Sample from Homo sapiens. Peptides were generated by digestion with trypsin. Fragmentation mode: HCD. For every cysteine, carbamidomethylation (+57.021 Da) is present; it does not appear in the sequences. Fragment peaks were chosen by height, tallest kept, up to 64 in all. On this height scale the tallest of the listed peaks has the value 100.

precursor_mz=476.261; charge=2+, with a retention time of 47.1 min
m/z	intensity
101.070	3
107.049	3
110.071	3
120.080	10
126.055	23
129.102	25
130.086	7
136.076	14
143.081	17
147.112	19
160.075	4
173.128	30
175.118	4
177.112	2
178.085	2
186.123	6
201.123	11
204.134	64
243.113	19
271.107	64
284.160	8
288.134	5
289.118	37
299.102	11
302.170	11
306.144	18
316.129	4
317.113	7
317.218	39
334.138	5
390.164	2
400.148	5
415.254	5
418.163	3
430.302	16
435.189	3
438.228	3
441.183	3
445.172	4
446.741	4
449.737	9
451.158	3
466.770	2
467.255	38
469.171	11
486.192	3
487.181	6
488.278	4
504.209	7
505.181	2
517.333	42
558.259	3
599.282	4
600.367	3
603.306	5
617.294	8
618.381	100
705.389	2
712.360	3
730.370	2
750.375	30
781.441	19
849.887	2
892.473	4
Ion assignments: 147.11 -> y1+ +K | 204.13 -> y2+ +G | 317.22 -> y3+ +L | 430.30 -> y4+ +L | 517.33 -> y5+ +S | 618.38 -> y6+ +T | 781.44 -> y7+ +Y | 334.14 -> b2+ +(+42.01)-QY | 435.19 -> b3+ +T | 129.10 -> y1-H2O+ | 130.09 -> y1-NH3+ | 186.12 -> y2-H2O+ | 600.37 -> y6-H2O+ | 316.13 -> b2-H2O+ | 317.11 -> b2-NH3+ | 418.16 -> b3-NH3+ | 504.21 -> b4-H2O+ | 617.29 -> b5-H2O+ | 730.37 -> b6-H2O+ | 143.08 -> a1+ | 306.14 -> a2+ | 467.26 -> precursor-H2O++ | 173.13 -> int(SL-CO) | 201.12 -> int(SL) | 284.16 -> int(TSL-H2O) | 302.17 -> int(TSL) | 415.25 -> int(TSLL) | 101.07 -> immonium Q | 136.08 -> immonium Y
Rank 1: (+42.01)-QYTSLLGK
Probability: 99%
Bonds covered: 7 of 7
Source protein: Diablo IAP-binding mitochondrial protein (DIABLO, Q9NR28)
Protein positions: 116-123
Neutral mass: 950.507 Da